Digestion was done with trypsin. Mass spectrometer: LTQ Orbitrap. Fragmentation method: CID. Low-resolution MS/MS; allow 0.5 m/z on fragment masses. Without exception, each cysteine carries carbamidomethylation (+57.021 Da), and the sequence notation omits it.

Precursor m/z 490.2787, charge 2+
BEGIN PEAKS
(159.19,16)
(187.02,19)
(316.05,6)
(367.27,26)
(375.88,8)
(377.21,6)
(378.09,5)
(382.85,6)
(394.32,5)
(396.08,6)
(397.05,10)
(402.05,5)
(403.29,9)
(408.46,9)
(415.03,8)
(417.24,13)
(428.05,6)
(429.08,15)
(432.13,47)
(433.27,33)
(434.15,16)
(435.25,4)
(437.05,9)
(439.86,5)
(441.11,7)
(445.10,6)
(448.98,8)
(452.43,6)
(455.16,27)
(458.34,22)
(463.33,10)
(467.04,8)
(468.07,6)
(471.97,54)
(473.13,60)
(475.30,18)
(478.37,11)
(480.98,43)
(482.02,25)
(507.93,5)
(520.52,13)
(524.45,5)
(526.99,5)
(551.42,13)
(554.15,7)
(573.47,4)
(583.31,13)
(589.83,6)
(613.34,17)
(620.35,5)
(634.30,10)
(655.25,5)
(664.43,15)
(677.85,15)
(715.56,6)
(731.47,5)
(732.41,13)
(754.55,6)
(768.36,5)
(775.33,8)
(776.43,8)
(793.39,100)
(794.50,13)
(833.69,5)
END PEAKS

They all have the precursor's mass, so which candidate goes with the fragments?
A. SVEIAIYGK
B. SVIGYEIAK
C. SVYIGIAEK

It's A: SVEIAIYGK. Matched ions (b and y): 11 for A, 5 for B and 7 for C.

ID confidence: 0.99
Ions assigned:
- a2, 159.19
- b2, 187.02
- b3, 316.05
- y3, 367.27
- b4, 429.08
- y4-NH3, 463.33
- precursor-H2O²⁺, 480.98
- y5, 551.42
- b6, 613.34
- y6, 664.43
- y7-H2O, 775.33
- y7, 793.39
- y7 13C, 794.50